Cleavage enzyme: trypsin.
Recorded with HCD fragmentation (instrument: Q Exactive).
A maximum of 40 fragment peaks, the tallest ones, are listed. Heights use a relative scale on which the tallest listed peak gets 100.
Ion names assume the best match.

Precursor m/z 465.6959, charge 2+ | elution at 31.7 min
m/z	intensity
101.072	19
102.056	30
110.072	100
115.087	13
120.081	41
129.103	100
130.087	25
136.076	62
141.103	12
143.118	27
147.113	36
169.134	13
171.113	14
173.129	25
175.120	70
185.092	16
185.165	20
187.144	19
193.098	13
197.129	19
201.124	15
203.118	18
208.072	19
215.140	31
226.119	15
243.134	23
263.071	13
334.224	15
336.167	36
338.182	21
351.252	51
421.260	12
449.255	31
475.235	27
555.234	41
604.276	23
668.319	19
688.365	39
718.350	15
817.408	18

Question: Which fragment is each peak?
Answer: y1 = 175.120, y2 = 338.182, y4 = 555.234, y5 = 668.319, b2 = 263.071, Y immonium = 136.076

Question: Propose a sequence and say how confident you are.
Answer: M[Oxidation]DLGC[Carbamidomethyl]YR
Estimated probability: 0.98

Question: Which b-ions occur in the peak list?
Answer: b2.

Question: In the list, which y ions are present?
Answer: y1, y2, y4 and y5.

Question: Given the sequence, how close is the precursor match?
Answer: Compared with the calculated m/z (465.6940), the error amounts to +4.0 ppm.